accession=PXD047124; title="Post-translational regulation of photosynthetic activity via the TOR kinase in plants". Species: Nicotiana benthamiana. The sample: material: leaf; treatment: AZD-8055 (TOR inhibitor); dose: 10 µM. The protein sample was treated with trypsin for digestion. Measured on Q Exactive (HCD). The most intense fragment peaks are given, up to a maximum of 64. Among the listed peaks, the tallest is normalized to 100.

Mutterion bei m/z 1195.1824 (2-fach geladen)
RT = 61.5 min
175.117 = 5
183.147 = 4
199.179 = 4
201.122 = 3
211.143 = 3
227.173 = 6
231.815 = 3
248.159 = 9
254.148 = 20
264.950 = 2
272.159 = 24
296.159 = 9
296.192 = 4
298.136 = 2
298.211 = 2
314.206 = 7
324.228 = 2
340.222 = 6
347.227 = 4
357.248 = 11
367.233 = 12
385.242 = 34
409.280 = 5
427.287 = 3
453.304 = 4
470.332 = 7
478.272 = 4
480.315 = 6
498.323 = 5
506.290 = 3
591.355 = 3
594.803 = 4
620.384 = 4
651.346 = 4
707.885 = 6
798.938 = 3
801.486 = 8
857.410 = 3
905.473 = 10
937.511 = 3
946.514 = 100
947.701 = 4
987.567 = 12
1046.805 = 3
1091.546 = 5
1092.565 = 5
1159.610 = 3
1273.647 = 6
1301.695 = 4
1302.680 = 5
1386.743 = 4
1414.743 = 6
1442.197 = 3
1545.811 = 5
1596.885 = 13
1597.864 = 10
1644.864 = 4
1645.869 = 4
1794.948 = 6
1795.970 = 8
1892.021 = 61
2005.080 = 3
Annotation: y2 +TK 248.159; y3 +V 347.227; y4 +M 478.272; y5 +L 591.355; y7 +PL 801.486; y8 +W 987.567; y10 +GD 1159.610; y12 +GG 1273.647; y13 +L 1386.743; y15 +PI 1596.885; y15++ 798.938; y17 +PT 1794.948; y18 +P 1892.021; y18++ 946.514; y19 +L 2005.080; b3 +ASL 272.159; b4 +L 385.242; b5 +L 498.323; y18-H2O++ 937.511; b3-H2O 254.148; b4-H2O 367.233; b5-H2O 480.315; a4 357.248; a5 470.332; internal LP-CO 183.147; internal LL-CO 199.179; internal SL 201.122; internal LP 211.143; internal LL 227.173; internal PPT 296.159; internal SLL-H2O 296.192; internal SLL 314.206; internal LLP 324.228; internal SLLL 427.287
First choice: ASLLLPPTPILGGGDWPLLMVTK
Estimated confidence: 99%
Modified residues: none
Share of listed intensity explained: 75%
Bonds covered: 14 of 22
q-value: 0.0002
Observed mass: 2388.350 Da
Stretches of unproven order: A1-L3, P7-T8, P9-I10, G14-D15, P17-L18, T22-K23